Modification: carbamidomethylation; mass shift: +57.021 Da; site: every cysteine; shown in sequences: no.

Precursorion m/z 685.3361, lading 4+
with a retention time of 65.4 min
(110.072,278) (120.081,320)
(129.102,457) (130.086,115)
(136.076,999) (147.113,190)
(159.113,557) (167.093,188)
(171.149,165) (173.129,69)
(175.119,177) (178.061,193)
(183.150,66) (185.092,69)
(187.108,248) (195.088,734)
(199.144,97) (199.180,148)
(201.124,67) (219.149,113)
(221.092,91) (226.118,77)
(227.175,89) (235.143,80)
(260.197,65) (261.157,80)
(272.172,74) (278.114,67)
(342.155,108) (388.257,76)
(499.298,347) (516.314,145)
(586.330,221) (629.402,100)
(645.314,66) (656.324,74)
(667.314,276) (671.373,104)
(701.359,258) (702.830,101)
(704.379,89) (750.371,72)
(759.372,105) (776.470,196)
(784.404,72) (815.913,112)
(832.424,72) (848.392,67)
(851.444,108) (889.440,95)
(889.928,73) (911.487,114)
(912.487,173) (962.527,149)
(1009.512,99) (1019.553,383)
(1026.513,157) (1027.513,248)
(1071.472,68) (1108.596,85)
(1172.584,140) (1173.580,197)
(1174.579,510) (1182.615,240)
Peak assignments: 499.298 [y(4)], 110.072 [H immonium], 701.359 [y(6)], 586.330 [y(5)], 175.119 [y(1)], 815.913 [b(15)^2], 759.372 [b(14)^2], 702.830 [b(13)^2], 889.440 [b(16)^2], 750.371 [b(14)-H2O^2], 185.092 [a(2)], 848.392 [y(7)]
Shortlist: {"DPGEARPDITHQSLLM(+15.99)LM(+15.99)DSPLNR": "fairly high"}
Modifications: oxidation on M16 and oxidation on M18; Molecular formula: C114H188N34O40S2; Calculated monoisotopic mass: 2737.3163 Da; Error: -0.4 ppm; Share of listed intensity explained: 17%; Backbone bonds with an ion: 9 of 23; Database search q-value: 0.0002; From protein: Ribosomal RNA small subunit methyltransferase NEP1 (EMG1, Q92979); Protein positions: 79-102; Order taken from the database: D1-S13, P21-N23
Probably mixed in: VVYSAFLM(+15.99)ATPR (2+), giving 199.144 [b(2)], 272.172 [y(2)], 704.379 [y(6)], 851.444 [y(7)], 1009.512 [y(9)], 1172.584 [y(10)]

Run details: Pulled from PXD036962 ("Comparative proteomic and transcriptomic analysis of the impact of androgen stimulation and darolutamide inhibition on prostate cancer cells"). Organism: Homo sapiens. Sample conditions: strain: VCaP; material: prostate cancer cell line. Protease used: trypsin. The instrument was Q Exactive Plus, and the fragmentation method was HCD.